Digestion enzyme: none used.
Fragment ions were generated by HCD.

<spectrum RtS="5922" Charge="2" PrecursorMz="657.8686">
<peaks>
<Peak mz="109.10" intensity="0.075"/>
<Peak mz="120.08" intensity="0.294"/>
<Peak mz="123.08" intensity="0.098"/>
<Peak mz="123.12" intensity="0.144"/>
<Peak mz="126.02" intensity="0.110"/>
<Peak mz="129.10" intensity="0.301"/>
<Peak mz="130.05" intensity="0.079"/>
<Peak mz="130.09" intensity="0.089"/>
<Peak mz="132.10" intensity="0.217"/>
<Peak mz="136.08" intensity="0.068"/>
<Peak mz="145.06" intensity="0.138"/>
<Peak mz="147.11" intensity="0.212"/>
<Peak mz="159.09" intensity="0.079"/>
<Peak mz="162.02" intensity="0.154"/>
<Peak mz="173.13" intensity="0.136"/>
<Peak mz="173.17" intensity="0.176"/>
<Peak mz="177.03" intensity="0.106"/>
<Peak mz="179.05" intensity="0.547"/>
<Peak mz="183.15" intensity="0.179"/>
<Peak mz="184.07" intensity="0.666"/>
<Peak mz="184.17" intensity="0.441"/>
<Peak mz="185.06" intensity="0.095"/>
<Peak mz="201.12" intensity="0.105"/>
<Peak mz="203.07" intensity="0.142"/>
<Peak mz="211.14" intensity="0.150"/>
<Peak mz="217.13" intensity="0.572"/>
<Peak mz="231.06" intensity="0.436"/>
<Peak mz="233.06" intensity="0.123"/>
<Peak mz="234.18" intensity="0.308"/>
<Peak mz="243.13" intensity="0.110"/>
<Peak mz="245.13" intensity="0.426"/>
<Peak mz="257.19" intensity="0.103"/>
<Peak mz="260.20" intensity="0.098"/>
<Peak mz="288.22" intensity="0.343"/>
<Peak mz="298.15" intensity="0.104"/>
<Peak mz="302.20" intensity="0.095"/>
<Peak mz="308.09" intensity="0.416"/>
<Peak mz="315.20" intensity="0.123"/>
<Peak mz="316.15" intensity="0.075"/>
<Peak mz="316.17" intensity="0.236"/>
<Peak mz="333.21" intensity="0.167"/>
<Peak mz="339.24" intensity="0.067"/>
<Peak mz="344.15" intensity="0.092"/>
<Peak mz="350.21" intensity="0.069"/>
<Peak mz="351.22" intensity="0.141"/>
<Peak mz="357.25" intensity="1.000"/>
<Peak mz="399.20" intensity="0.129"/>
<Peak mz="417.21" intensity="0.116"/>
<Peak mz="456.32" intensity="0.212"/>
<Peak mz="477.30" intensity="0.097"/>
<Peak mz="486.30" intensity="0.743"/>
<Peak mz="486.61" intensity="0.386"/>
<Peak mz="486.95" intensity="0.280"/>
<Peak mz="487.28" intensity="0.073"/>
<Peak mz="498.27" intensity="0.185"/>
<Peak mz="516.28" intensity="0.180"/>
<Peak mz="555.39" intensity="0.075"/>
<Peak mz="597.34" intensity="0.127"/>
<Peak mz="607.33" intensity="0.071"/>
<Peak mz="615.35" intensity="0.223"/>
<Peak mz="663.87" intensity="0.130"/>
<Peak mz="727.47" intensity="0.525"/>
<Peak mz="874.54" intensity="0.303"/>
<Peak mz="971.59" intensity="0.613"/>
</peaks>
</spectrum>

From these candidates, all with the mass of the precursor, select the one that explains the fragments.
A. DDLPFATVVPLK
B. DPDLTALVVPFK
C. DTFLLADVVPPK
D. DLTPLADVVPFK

DDLPFATVVPLK, choice A.

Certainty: 0.99
Fragment assignments: y1 = 147.11, y2 = 260.20, y3 = 357.25, y4 = 456.32, y5 = 555.39, y7 = 727.47, y8 = 874.54, y9 = 971.59, y9^2 = 486.30, b2 = 231.06, b3 = 344.15, y1-H2O = 129.10, y1-NH3 = 130.09, y3-H2O = 339.24, y9-H2O^2 = 477.30, a2 = 203.07, a3 = 316.15, int PFA = 316.17, int PFAT = 417.21, int PFATV = 516.28, int PFATVV = 615.35, F immonium = 120.08